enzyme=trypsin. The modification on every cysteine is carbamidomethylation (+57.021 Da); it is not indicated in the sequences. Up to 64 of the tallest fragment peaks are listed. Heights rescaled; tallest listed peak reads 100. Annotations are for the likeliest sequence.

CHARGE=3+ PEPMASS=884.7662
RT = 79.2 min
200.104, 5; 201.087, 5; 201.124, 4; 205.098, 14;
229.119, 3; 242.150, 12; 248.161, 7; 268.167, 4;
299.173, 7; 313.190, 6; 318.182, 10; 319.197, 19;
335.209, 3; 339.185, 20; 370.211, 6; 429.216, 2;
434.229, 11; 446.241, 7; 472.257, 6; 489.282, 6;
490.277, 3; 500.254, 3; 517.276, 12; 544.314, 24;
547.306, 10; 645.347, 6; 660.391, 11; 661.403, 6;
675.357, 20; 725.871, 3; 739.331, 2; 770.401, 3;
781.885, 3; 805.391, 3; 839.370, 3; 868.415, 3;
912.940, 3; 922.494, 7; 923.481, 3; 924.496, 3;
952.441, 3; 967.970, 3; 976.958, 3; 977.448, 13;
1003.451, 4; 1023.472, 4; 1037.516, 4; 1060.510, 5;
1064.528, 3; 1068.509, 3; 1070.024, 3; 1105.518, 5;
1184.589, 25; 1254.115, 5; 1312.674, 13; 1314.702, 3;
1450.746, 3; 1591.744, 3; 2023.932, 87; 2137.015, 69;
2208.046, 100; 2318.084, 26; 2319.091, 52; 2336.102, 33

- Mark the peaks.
  205.098 -> b2, 248.161 -> y2, 299.173 -> int(GIQ), 313.190 -> int(IQA), 318.182 -> b3, 319.197 -> y3, 370.211 -> int(GIQA), 429.216 -> b4-NH3, 434.229 -> y4, 446.241 -> b4, 489.282 -> a5, 500.254 -> b5-NH3, 517.276 -> b5, 547.306 -> y5, 660.391 -> y6, 922.494 -> y8, 1003.451 -> y17-NH3(2+), 1037.516 -> y9, 1068.509 -> y18(2+), 1184.589 -> y10, 1312.674 -> y11, 2318.084 -> y20-NH3, 2319.091 -> y20-NH3+i

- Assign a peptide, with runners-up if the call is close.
  FGIQAIAEEDEHKFDFDILDATK
Reliability: 0.99
Other candidates: n/a

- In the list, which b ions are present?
  b2, b3, b4 and b5.

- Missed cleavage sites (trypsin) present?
  The number of missed sites is 1: after K13.